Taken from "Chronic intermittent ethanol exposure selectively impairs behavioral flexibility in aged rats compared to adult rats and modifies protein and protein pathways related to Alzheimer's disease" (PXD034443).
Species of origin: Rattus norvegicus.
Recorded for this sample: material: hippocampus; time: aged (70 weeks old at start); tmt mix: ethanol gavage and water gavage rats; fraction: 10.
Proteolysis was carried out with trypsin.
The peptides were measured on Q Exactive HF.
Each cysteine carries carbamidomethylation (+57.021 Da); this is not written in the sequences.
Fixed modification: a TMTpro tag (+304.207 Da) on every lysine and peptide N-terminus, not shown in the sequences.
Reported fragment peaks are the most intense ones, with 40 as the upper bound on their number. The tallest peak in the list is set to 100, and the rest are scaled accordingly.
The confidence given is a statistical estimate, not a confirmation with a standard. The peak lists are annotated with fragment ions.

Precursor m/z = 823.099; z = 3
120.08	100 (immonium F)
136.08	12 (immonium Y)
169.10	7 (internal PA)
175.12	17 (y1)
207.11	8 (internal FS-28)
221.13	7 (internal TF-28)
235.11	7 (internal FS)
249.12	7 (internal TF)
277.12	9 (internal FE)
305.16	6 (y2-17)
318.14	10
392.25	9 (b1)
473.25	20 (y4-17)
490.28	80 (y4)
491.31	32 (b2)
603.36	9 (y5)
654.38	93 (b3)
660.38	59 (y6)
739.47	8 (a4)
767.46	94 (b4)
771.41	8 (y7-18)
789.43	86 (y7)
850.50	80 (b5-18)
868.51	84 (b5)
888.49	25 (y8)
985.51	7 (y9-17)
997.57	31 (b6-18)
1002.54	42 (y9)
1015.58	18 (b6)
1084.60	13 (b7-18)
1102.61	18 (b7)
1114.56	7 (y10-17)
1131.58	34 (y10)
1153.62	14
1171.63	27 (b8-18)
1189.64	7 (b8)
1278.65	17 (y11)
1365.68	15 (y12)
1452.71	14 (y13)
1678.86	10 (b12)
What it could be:
- SVYITFSSFENVEGLPAFR (confidence 99%)
PTMs: only the fixed ones
Share of listed intensity explained: 98%
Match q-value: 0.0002
Source protein: Lysosome membrane protein 2 (Scarb2, P27615)
Neutral mass: 2466.275 Da